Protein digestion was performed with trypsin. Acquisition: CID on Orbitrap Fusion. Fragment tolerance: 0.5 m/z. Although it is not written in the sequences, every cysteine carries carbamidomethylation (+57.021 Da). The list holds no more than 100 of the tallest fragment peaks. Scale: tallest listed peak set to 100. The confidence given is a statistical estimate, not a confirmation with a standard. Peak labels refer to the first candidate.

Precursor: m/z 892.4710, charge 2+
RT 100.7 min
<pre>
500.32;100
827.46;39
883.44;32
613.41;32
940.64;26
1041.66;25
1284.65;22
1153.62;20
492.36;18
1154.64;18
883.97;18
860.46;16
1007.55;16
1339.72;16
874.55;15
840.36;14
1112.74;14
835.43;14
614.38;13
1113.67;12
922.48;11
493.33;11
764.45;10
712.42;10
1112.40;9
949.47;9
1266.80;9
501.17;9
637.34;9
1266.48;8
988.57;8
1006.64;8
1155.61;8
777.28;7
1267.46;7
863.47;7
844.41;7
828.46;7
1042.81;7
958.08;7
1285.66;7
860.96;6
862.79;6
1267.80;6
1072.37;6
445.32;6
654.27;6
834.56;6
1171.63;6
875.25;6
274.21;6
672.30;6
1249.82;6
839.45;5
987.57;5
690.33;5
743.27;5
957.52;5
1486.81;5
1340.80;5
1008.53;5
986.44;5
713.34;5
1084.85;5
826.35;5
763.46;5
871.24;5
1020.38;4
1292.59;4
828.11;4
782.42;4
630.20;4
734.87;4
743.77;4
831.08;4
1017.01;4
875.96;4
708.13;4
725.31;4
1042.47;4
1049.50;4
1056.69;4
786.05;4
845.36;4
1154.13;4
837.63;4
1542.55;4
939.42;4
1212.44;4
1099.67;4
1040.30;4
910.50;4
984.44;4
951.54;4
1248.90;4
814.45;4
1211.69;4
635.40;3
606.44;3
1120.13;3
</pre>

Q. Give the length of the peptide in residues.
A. Length: 16 residues.

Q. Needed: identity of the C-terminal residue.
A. The residue is arginine (R).

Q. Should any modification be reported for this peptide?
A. No, none to report.

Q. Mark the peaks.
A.
274.21 y2
500.32 y4
501.17 y4 13C
613.41 y5
614.38 y5 13C
654.27 b6-H2O
672.30 b6
712.42 y6
713.34 y6 13C
725.31 b7-H2O
743.27 b7
826.35 b8-H2O
827.46 y7
844.41 b8
845.36 b8 13C
883.44 prec-H2O(2+)
922.48 y8-H2O
939.42 b9-H2O
940.64 y8
957.52 b9
1041.66 y9
1042.47 y9 13C
1112.74 y10
1113.67 y10 13C
1153.62 b11-H2O
1171.63 b11
1211.69 y11
1266.80 b12-H2O
1284.65 b12
1285.66 b12 13C

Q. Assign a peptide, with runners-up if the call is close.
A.
* QLEDSVATIDVLPEVR (confidence 0.99)

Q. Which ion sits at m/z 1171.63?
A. Peak at m/z 1171.63, assigned b11: the first 11 residues (QLEDSVATIDV), charge 1+.

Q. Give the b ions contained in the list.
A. b6, b7, b8, b9, b11 and b12.